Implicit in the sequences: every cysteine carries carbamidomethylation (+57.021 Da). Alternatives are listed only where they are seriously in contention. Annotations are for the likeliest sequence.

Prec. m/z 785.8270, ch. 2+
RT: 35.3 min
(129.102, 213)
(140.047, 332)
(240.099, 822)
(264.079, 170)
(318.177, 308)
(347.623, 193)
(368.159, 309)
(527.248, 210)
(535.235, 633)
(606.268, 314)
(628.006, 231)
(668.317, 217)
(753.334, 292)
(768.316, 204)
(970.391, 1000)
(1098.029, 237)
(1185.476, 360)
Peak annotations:
y4	318.177
y6	535.235
y7	606.268
y8	753.334
y10	970.391
y12	1185.476
y1-H2O	129.102
b2-H2O	240.099
b3-H2O	368.159
Proposed peptide: EQQSQGCFAGCGGGK (confidence 0.90)
PTMs: only the fixed ones
Share of listed intensity explained: 70%
Bonds covered: 6 of 14
Protein: Uncharacterized protein (NEMVEDRAFT_v1g78945, A7RES5)
Position in protein: 244-258
Taxon: Nematostella vectensis
Stretches of unproven order: E1-Q3, S4-Q5, G6-C7, G10-C11, G12-K15

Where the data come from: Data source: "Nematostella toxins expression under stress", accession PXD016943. The biological material was derived from Nematostella vectensis. Experimental condition: material: whole polyps (3 females pooled); strain: North Carolina population; treatment: control (20 °C, normal conditions). Proteins were subjected to digestion with trypsin. Instrument used: Q Exactive. Fragmentation used: HCD.